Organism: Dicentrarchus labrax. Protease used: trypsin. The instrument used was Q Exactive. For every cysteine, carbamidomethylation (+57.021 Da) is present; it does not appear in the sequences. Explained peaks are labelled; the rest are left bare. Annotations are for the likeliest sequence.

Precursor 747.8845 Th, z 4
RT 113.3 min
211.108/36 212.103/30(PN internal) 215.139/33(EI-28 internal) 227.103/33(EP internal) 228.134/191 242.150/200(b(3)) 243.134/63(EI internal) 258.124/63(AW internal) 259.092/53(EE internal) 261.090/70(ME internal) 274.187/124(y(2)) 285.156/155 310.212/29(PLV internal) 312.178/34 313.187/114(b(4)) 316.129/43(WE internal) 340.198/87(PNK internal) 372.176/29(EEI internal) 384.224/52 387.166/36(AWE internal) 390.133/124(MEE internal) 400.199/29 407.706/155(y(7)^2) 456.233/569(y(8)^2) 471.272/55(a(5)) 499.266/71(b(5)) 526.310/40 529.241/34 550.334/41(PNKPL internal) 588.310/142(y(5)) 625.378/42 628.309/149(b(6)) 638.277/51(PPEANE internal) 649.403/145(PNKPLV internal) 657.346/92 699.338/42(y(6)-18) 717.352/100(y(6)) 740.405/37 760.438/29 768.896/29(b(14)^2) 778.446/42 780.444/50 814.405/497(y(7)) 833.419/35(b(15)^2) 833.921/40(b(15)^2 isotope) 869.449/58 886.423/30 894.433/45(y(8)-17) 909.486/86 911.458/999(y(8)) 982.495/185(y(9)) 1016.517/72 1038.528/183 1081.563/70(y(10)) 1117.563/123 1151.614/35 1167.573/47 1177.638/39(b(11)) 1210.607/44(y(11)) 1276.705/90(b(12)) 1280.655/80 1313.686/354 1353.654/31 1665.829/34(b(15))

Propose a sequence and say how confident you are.
AAVAWEPNKPLVMEEIEVAPPEANEVR [very strong]